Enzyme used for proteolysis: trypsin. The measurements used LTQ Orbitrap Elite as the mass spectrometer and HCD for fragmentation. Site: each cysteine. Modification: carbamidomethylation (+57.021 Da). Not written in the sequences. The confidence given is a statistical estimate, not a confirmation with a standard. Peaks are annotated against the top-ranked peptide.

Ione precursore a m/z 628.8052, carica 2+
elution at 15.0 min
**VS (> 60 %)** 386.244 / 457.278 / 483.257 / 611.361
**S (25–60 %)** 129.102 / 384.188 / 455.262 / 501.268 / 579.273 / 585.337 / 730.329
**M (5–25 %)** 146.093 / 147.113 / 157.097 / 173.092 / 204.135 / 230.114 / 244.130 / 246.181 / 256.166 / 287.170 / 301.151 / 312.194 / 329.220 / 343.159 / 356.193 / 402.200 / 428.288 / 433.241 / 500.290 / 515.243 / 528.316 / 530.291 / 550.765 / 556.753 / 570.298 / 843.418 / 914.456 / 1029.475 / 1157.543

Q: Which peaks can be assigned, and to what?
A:
y1 +K	147.113
y2 +G	204.135
y5 +GAT	433.241
y6 +H	570.298
y7 +C	730.329
y8 +L	843.418
y9 +A	914.456
y10 +D	1029.475
y10²⁺	515.243
y11²⁺ +A	550.765
y12 +G	1157.543
y12²⁺	579.273
b2 +VG	157.097
b4 +AD	343.159
y3-H2O	287.170
a2	129.102
internal GAT	230.114

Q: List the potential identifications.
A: VGADALCHGATGK
Reliability: 0.99
Alternative assignments: -